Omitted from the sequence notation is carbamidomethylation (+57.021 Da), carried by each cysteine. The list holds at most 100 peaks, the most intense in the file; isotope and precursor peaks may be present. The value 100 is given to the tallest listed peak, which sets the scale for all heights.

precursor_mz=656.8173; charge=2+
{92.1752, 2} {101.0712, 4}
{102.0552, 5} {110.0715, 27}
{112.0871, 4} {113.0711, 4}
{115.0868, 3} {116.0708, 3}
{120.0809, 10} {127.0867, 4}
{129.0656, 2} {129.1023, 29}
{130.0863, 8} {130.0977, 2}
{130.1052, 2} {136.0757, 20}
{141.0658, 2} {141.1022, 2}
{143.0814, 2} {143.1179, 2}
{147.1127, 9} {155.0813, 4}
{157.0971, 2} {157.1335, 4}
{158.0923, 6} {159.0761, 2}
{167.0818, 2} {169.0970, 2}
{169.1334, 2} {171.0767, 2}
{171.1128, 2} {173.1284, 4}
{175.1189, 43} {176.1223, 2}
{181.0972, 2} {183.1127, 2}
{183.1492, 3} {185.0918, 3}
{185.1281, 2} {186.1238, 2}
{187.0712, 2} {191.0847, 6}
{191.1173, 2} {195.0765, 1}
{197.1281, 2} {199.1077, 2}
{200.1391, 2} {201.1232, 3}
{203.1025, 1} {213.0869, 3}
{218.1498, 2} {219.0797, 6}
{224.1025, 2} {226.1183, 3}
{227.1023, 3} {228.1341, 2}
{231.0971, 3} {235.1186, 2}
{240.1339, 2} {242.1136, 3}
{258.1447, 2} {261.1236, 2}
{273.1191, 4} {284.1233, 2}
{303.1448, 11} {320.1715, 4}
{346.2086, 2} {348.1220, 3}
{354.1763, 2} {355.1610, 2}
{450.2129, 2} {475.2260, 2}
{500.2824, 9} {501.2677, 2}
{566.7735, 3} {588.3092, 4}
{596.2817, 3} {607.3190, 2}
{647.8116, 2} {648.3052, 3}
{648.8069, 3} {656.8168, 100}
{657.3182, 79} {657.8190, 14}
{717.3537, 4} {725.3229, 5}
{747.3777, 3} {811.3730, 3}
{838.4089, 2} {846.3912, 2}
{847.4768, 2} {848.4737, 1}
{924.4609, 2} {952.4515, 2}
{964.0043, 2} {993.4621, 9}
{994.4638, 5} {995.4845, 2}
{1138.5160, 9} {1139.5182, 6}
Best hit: YRFEELNADR (prob. 99%)
Modified residues: none
Theoretical neutral mass: 1311.6208 Da
Error: -0.5 ppm
Explained intensity: 61%
Bonds covered: 7 of 9
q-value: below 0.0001
Protein: Arginine--tRNA ligase (argS, B6EI57)
Position in protein: 324-333
Taxon: Aliivibrio salmonicida
Neutral mass: 1311.620 Da
Stretches of unproven order: Y1-R2, A8-D9
Explained peaks: precursor++ = 656.8168, precursor++ isotope = 657.3182, y1+ = 175.1189, immonium Y = 136.0757, precursor++ 2nd isotope = 657.8190, b2-NH3+ = 303.1448, immonium F = 120.0809, y8+ = 993.4621, b9+ = 1138.5160, b9+ isotope = 1139.5182, y1-NH3+ = 158.0923, b5+ = 725.3229, y8+ isotope = 994.4638, immonium E = 102.0552, b2+ = 320.1715, y5+ = 588.3092, immonium R-NH3 = 112.0871, y6+ = 717.3537, y2-NH3+ = 273.1191, y9-NH3++ = 566.7735, precursor-NH3++ isotope = 648.8069, precursor-NH3++ = 648.3052, b4+ = 596.2817, a7+ = 924.4609, y7+ = 846.3912, y1+ isotope = 176.1223, b7+ = 952.4515, b6+ = 838.4089, y4+ = 475.2260, precursor-H2O++ = 647.8116, b3-NH3+ = 450.2129

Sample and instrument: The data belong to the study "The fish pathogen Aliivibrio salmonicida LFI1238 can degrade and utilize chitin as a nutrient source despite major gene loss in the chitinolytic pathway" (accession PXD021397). The biological material was derived from Aliivibrio salmonicida LFI1238. Sample details: strain: LFI1238; medium: minimal medium with 1% beta-chitin as sole carbon source; time: mid-exponential phase. The digestion used trypsin. Data were collected with HCD fragmentation on Q Exactive.